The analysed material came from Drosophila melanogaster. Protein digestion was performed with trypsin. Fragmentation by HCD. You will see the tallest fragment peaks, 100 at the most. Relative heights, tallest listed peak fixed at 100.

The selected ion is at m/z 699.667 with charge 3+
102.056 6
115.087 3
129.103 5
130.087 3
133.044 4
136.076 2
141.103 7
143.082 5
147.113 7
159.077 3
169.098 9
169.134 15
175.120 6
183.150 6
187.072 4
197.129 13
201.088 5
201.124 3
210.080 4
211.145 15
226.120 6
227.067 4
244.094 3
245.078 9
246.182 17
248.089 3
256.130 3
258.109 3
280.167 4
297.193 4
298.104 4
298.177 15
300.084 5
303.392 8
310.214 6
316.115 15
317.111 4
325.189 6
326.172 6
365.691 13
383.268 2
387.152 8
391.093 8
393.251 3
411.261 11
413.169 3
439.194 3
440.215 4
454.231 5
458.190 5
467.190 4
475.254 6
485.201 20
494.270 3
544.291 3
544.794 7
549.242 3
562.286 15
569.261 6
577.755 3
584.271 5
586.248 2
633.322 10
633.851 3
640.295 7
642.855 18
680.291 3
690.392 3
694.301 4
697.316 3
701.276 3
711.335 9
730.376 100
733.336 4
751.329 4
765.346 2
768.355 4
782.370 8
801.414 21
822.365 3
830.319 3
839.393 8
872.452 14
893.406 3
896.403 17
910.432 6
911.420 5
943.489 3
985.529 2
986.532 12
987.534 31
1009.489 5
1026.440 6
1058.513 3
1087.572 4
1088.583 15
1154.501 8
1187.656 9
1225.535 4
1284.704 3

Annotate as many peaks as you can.
147.113: y1 +K; 246.182: y2 +V; 475.254: y5 +GGD; 562.286: y6 +S; 633.322: y7 +A; 730.376: y8 +P; 365.691: y8²⁺; 801.414: y9 +A; 872.452: y10 +A; 943.489: y11 +A; 1058.513: y12 +D; 226.120: b3 +GAP; 325.189: b4 +V; 454.231: b5 +E; 697.316: b7 +NE; 768.355: b8 +A; 839.393: b9 +A; 910.432: b10 +A; 1154.501: b12 +ED; 1225.535: b13 +A; 129.103: y1-H2O; 130.087: y1-NH3; 680.291: b7-NH3; 751.329: b8-NH3; 893.406: b10-NH3; 297.193: a4; 256.130: int PAS; 258.109: int DAA; 298.104: int AED-H2O; 316.115: int AED; 317.111: int SGGD; 326.172: int PVE; 387.152: int AAED; 440.215: int PVEN; 485.201: int PASGGD; 569.261: int PVENE; 640.295: int PVENEA; 102.056: immonium E

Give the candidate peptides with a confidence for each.
GAPVENEAAAEDAAAPASGGDVK
Conf.: 99%
Close rivals: none found
Probably co-isolated: DDC[Carbamidomethyl]LYENEDVK (2+), giving 391.093: b3; 733.336: y6; 896.403: y7; 1009.489: y8